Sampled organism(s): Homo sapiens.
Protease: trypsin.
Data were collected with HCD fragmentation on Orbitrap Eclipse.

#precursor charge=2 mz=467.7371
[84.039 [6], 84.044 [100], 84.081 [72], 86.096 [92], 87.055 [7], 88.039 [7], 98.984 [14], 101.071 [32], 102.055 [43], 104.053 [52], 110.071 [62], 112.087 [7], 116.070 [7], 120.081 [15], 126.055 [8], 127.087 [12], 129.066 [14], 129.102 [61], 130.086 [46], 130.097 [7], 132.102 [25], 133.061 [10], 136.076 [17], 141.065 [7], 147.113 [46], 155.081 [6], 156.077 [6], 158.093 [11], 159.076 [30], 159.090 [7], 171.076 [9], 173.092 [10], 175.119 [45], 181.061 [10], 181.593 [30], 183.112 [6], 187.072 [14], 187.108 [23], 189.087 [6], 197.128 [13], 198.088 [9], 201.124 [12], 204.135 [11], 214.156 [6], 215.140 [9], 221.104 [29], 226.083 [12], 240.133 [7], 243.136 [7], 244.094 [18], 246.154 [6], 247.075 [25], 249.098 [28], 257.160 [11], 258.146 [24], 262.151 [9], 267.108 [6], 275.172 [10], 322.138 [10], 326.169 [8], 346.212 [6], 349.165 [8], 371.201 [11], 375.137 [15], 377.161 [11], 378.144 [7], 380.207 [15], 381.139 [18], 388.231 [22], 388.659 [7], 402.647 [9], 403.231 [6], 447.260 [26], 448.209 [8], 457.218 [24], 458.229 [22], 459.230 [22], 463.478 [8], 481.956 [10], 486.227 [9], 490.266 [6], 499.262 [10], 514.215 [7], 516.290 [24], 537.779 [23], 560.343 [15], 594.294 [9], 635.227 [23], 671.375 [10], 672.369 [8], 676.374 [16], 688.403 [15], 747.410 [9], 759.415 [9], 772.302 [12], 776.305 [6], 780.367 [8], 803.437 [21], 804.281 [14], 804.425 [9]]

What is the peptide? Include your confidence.
* MDQITAQK, probability 99%

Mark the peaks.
{"y1": 147.113, "y2": 275.172, "y3": 346.212, "y4": 447.260, "y5": 560.343, "y6": 688.403, "y7": 803.437, "b2": 247.075, "b3": 375.137, "y1-H2O": 129.102, "y1-NH3": 130.086, "y2-H2O": 257.160, "y2-NH3": 258.146, "y6-NH3": 671.375, "precursor-NH3 2+": 459.230, "internal DQIT": 458.229, "imm Q-NH3": 84.044, "imm K-NH3": 84.081, "imm L/I": 86.096, "imm D": 88.039, "imm Q": 101.071, "imm M": 104.053}

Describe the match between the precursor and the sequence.
Using the theoretical m/z of 467.7368, one obtains an error of +0.7 ppm.

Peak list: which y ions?
y1, y2, y3, y4, y5, y6 and y7.

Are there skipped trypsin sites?
No missed sites.